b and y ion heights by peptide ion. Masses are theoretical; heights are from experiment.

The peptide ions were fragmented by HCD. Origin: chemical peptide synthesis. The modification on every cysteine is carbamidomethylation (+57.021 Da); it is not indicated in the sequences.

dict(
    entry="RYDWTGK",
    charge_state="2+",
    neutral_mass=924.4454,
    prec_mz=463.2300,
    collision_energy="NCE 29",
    msms=[
    (779.347, 547, "b(6)"),
    (722.326, 481, "b(5)"),
    (621.278, 370, "b(4)"),
    (606.288, 49, "y(5)"),
    (491.261, 223, "y(4)"),
    (435.199, 999, "b(3)"),
    (320.172, 36, "b(2)"),
    (305.182, 185, "y(3)"),
    (204.134, 715, "y(2)"),
    (147.113, 870, "y(1)")
]
)

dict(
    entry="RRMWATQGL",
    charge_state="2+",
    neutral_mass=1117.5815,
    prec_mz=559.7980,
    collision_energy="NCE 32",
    msms=[
    (962.488, 175, "y(8)"),
    (802.414, 93, "b(6)"),
    (494.251, 686, "b(8)²⁺"),
    (481.747, 103, "y(8)²⁺"),
    (465.740, 999, "b(7)²⁺"),
    (418.230, 127, "y(4)"),
    (401.711, 552, "b(6)²⁺"),
    (351.187, 181, "b(5)²⁺"),
    (317.182, 346, "y(3)"),
    (313.210, 222, "b(2)"),
    (189.123, 657, "y(2)"),
    (132.102, 497, "y(1)")
]
)

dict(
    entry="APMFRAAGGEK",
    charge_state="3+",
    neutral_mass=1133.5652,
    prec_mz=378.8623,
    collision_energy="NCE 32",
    msms=[
    (966.483, 58, "y(9)"),
    (835.442, 83, "y(8)"),
    (688.374, 33, "y(7)"),
    (674.344, 25, "b(6)"),
    (603.307, 21, "b(5)"),
    (532.273, 279, "y(6)"),
    (532.271, 279, "y(10)²⁺"),
    (483.745, 999, "y(9)²⁺"),
    (461.235, 35, "y(5)"),
    (418.225, 409, "y(8)²⁺"),
    (390.198, 92, "y(4)"),
    (344.690, 14, "y(7)²⁺"),
    (337.676, 21, "b(6)²⁺"),
    (333.177, 36, "y(3)"),
    (302.157, 17, "b(5)²⁺"),
    (276.155, 30, "y(2)"),
    (266.640, 26, "y(6)²⁺"),
    (169.097, 83, "b(2)"),
    (167.092, 15, "y(3)²⁺"),
    (147.113, 396, "y(1)")
]
)